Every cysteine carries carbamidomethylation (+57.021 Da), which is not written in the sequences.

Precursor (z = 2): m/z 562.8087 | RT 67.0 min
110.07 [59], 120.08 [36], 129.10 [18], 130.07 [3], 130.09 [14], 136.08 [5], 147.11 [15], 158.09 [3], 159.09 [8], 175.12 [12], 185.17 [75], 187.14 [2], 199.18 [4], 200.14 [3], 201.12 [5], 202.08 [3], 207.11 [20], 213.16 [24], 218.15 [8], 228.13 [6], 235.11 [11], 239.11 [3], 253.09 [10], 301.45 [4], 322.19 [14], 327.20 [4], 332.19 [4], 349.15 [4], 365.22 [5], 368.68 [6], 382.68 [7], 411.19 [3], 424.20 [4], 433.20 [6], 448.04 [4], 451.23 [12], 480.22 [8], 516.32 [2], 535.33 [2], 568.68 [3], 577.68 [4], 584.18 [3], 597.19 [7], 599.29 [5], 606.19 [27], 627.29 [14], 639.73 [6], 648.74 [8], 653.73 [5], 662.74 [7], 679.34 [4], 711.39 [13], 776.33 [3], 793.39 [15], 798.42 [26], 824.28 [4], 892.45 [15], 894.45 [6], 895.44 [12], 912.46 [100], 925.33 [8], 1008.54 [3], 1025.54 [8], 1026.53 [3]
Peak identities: 175.12: y1+ +R; 322.19: y2+ +F; 451.23: y3+ +E; 711.39: y5+ +FL; 798.42: y6+ +S; 912.46: y7+ +N; 1025.54: y8+ +I; 213.16: b2+ +VI; 327.20: b3+ +N; 158.09: y1-NH3+; 894.45: y7-H2O+; 895.44: y7-NH3+; 185.17: a2+; 200.14: int IN-CO; 202.08: int NS; 207.11: int SF-CO; 228.13: int IN; 235.11: int SF; 349.15: int NSF; 120.08: imm(F)
Proposed peptide: VINSFLEFR [0.99]
Modifications: none
Molecular formula: C53H81N13O14
Share of listed intensity explained: 53%
Observed mass: 1123.603 Da
Residues whose order the peaks leave open: F5-L6

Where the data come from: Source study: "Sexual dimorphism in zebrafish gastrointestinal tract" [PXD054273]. Sample origin: Danio rerio. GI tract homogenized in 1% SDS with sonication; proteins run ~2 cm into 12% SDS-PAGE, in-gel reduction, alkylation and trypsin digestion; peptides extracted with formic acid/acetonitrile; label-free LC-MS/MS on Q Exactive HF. Sample details: material: gastrointestinal tract. Cleavage enzyme: trypsin. Run on Q Exactive HF, fragmented with HCD.